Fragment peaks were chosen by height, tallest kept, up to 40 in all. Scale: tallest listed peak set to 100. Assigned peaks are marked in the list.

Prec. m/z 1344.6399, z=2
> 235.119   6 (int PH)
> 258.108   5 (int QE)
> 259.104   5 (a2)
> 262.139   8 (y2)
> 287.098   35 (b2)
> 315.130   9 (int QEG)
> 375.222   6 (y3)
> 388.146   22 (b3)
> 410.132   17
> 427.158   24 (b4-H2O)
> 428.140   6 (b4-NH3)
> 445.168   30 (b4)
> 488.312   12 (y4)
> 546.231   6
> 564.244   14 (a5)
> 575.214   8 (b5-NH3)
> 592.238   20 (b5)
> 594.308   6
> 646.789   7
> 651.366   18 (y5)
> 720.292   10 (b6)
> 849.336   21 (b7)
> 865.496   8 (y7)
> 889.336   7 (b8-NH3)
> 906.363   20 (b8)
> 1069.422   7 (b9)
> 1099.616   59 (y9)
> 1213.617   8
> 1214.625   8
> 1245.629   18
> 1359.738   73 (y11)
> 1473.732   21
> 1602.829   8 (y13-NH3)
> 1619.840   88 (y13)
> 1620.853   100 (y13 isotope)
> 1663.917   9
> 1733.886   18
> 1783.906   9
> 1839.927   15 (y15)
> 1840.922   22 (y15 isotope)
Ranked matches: {"[Carbamidomethyl]-NDTGFQEGYPYPYPHTLYLLDK": 0.70, "something unlisted": 0.30}
Neutral mass: 2687.265 Da

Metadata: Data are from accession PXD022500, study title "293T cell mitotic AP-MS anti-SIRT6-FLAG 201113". The sample comes from Homo sapiens. Experimental condition: strain: HEK293T; material: cells; treatment: paclitaxel (mitotic arrest); time: mitosis; medium: DMEM with 10% fetal bovine serum; extract: anti-FLAG immunoprecipitation, in-gel digest. The protein sample was treated with trypsin for digestion. Mass spectrometer Q Exactive HF, fragmentation HCD.